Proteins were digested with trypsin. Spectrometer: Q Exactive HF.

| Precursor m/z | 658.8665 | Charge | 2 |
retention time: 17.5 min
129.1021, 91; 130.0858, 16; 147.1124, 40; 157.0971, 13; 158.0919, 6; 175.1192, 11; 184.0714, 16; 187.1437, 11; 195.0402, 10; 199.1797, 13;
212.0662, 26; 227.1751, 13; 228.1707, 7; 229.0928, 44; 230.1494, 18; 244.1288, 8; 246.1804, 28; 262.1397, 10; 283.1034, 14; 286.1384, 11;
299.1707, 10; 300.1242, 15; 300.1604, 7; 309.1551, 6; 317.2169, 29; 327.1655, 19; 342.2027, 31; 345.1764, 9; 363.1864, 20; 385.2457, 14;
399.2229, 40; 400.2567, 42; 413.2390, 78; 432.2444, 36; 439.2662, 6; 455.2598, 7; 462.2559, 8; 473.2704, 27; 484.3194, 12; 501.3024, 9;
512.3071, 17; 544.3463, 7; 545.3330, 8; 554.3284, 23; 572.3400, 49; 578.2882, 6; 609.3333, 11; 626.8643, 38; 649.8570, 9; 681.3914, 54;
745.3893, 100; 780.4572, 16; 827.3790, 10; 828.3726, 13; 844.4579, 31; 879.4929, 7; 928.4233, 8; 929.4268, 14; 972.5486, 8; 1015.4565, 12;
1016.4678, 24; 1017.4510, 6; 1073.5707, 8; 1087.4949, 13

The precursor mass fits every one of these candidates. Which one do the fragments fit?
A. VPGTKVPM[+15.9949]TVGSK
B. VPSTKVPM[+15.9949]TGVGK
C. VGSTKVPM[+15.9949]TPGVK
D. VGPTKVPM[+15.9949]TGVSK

Final answer: C, VGSTKVPM[+15.9949]TPGVK.

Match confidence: 0.99
Interpreted peaks:
ion	m/z
a2	129.10
y1-NH3	130.09
y1	147.11
b2	157.10
y2-H2O	228.17
internal-TK	230.15
b3	244.13
y2	246.18
b4-H2O	327.17
b4	345.18
y4	400.26
b5-H2O	455.26
b5	473.27
y5	501.30
a6	544.35
b6-H2O	554.33
b6	572.34
y12^2	609.33
p-CH4SO^2	626.86
p-H2O^2	649.86
y7-CH4SO	681.39
y7	745.39
y8-CH4SO	780.46
y8	844.46
y9	972.55
Looks chimeric with: NNASTSYDVTDK (2+), giving b2 229.09, y2 262.14, y3 363.19, y4 462.26, y7 827.38, y8 928.42, y9 1015.46